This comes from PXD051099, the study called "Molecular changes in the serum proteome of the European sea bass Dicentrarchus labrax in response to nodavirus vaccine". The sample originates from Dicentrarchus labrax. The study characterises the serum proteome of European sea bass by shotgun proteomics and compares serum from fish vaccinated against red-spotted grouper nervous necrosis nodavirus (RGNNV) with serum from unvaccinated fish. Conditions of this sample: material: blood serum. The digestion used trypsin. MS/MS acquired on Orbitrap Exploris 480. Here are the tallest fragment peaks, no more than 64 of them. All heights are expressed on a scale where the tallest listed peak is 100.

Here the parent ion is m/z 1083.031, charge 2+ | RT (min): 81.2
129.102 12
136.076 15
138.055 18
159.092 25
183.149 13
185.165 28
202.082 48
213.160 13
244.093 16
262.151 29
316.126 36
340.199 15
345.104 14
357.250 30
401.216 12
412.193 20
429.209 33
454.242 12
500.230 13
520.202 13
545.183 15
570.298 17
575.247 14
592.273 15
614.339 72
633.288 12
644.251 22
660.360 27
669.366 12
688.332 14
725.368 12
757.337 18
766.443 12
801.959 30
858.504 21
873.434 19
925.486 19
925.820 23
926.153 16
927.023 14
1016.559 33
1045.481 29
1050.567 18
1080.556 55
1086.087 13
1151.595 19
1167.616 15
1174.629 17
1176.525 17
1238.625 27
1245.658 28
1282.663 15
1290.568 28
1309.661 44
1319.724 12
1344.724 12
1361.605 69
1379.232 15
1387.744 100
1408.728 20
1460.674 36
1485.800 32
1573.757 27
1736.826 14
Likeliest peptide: IVGGDDAEVASAPWQVM[+15.9949]LYK (90%)
Chemical formula: C97H149N23O31S; Share of listed intensity explained: 26%; Bond coverage: 8 of 19; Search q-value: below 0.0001; Source protein: Prothrombin (f2, A0A8C4GZK5); Protein positions: 358-377; Species: Dicentrarchus labrax; Measured neutral mass: 2164.047 Da; Residues whose order the peaks leave open: I1-V2, G3-E8, P13-Q15, M17-K20
What each peak is: 129.102 y1-H2O; 136.076 imm(Y); 159.092 imm(W); 185.165 a2; 213.160 b2; 570.298 y4; 669.366 y5; 757.337 b8; 1016.559 y8-CH4SO; 1080.556 y8; 1151.595 y9; 1174.629 y10-CH4SO; 1238.625 y10; 1245.658 y11-CH4SO; 1309.661 y11; 1344.724 y12-CH4SO; 1408.728 y12
Likely co-fragmented peptide: SNNLYLVANMGDMQPC[+57.0215]PLK [z=2] - 202.082 b2; 316.126 b3; 357.250 y3; 429.209 b4; 592.273 b5; 873.434 y7; 1045.481 y9; 1176.525 y10; 1290.568 y11; 1361.605 y12; 1460.674 y13; 1573.757 y14; 1736.826 y15